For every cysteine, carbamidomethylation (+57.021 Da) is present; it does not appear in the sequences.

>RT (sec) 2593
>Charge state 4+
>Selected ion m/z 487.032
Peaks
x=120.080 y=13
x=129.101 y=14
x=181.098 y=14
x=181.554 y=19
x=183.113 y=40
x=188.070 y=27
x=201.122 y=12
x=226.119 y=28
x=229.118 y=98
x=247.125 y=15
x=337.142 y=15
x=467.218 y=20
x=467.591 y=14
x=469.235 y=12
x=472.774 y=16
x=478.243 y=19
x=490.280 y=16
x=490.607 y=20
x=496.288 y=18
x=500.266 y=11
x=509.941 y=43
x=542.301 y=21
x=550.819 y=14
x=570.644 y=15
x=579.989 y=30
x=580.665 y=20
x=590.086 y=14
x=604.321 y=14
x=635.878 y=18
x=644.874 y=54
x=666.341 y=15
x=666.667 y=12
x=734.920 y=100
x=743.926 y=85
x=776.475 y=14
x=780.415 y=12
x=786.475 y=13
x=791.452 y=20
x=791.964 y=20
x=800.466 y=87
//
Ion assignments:
247.125 y2
776.475 b6
644.874 b11++
743.926 b13++
496.288 b13+++
800.466 b14++
229.118 y2-H2O
635.878 b11-H2O++
734.920 b13-H2O++
791.452 b14-H2O++
791.964 b14-NH3++
226.119 int. PQ
Call: RYTKKVPQVSTPTLVEV
Confidence in the match: probable, 90%
PTMs: none | Elemental formula: C88H149N23O26 | Share of listed intensity explained: 53% | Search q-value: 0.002 | Measured neutral mass: 1944.099 Da | Residues whose order the peaks leave open: R1-V6, P7-T11, P12-T13, E16-V17

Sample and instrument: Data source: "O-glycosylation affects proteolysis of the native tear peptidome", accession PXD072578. organism=Homo sapiens. Conditions of this sample: material: tear fluid; extract: endogenous peptides (10 kDa filtrate). Enzyme: none (no digestion step). Instrument and fragmentation method: Orbitrap Eclipse, HCD.